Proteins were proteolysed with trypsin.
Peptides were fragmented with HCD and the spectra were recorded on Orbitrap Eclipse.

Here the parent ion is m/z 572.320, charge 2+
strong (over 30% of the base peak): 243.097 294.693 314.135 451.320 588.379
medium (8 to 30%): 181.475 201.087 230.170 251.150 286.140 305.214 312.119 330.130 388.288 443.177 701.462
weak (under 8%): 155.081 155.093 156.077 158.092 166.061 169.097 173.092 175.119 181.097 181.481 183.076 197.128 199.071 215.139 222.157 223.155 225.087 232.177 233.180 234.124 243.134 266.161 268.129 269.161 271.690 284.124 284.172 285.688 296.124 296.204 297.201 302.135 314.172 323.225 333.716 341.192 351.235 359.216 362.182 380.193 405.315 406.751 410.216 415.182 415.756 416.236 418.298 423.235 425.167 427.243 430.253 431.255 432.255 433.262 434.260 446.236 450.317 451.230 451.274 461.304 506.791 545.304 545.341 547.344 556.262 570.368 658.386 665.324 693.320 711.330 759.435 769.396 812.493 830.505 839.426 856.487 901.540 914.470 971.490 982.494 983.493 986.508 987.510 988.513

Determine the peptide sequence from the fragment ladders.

Neutral mass 1142.625 Da (precursor m/z 572.320, 2+).

y ladder, starting at 19.018 for water plus a proton, read from the C-terminus:
y1 451.320: +432.302 = K(+304.21)
y2 588.379: +137.059 = H
y3 701.462: +113.083 = L/I
y4 830.505: +129.043 = E
y5 901.540: +71.035 = A
Last y ion to whole peptide (MH+): 242.09 = perhaps N + Q (order unknown)

b ladder from the N-terminus, baseline proton = 1.007:
b2 243.097: +242.090 = perhaps N + Q (order unknown)
b3 314.135: +71.038 = A
b4 443.177: +129.042 = E
b5 556.262: +113.085 = L/I
b6 693.320: +137.058 = H
From: last b ion; to: whole peptide (MH+ - H2O); difference: 432.30 = K(+304.21)

Result: <gap 242.090>AELHK(tmtpro), incomplete where a mass is shown. Mass does not tell L from I, so L stands for either.

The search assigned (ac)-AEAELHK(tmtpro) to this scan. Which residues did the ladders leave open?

- (ac)-AE: calculated 242.090, observed 242.090
Whole peptide: calculated 1142.626 Da, measured 1142.625.

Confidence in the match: 95%
Identified fragments: 173.092: internal EA-CO, 183.076: internal EA-H2O, 201.087: internal EA, 215.139: internal EL-CO, 223.155: internal LH-CO, 225.087: b2-H2O, 243.097: b2, 243.134: internal EL, 251.150: internal LH, 286.140: a3, 296.124: b3-H2O, 305.214: intact tag, 312.119: internal EAE-H2O, 314.135: b3, 314.172: internal AEL, 330.130: internal EAE, 362.182: internal ELH-H2O, 380.193: internal ELH, 406.751: y4-H2O++, 415.182: a4, 415.756: y4++, 425.167: b4-H2O, 443.177: b4, 451.230: internal AELH, 451.274: y5++, 451.320: y1, 506.791: y6-H2O++, 556.262: b5, 570.368: y2-H2O, 588.379: y2, 665.324: a6, 693.320: b6, 701.462: y3, 812.493: y4-H2O, 830.505: y4, 901.540: y5